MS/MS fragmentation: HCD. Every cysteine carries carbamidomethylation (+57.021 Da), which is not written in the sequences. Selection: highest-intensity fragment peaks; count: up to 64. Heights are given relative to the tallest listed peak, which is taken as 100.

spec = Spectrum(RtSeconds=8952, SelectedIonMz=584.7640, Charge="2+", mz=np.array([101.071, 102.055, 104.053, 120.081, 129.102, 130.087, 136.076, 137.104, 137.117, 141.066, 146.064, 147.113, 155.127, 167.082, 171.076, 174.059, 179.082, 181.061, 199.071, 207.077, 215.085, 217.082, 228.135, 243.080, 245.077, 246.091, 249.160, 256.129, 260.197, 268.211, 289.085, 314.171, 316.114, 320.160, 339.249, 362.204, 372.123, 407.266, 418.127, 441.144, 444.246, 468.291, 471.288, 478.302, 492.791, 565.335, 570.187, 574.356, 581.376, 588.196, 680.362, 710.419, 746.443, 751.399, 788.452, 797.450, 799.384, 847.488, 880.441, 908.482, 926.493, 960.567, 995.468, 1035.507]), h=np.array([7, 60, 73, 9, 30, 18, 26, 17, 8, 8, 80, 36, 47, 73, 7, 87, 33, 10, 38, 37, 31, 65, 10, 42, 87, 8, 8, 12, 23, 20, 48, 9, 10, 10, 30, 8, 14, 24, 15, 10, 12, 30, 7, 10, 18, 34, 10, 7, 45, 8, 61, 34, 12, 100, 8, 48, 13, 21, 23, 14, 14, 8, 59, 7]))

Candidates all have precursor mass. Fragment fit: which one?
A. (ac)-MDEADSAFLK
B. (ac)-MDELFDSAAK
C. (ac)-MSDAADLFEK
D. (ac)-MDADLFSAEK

Answer A: (ac)-MDEADSAFLK. Matched ions (b and y): 12 for A, 7 for B, 3 for C and 5 for D.

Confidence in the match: very strong
Peak annotations: E immonium = 102.055, M immonium = 104.053, F immonium = 120.081, y1-H2O+ = 129.102, y1-NH3+ = 130.087, a1+ = 146.064, y1+ = 147.113, b1+ = 174.059, y2+ = 260.197, b2+ = 289.085, internal-DEA = 316.114, y3+ = 407.266, b3+ = 418.127, y4+ = 478.302, y5+ = 565.335, y6+ = 680.362, y7+ = 751.399, y8+ = 880.441, y9+ = 995.468